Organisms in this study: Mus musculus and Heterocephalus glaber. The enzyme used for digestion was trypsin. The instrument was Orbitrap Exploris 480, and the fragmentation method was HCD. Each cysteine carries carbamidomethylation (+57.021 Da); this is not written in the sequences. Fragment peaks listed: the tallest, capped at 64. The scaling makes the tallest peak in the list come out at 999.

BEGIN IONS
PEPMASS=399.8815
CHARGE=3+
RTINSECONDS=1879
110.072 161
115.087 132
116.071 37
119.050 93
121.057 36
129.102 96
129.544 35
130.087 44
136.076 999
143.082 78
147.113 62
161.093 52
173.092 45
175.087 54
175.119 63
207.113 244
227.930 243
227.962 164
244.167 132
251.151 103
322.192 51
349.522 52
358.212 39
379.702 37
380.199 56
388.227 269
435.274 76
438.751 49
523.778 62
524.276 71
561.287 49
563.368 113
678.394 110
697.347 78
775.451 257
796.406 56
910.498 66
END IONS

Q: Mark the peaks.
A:
* 175.119 = y1
* 322.192 = y2
* 435.274 = y3
* 563.368 = y4
* 678.394 = y5
* 775.451 = y6
* 388.227 = y6++
* 438.751 = y7++
* 207.113 = a2
* 136.076 = immonium Y

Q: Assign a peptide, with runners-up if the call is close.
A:
* AYSTPDKIFR: 0.99

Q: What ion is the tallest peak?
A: mz=136.076; ion=immonium Y; description=the immonium ion of tyrosine

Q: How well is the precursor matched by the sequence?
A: Expected m/z 399.8803; deviation +3.1 ppm.

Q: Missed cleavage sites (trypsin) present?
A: 1 altogether: after K7.

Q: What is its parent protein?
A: Calcium uptake protein 1, mitochondrial (Micu1, Q8VCX5, Mus musculus), residues 122 to 131; the same sequence is also encoded elsewhere (other genes: 2).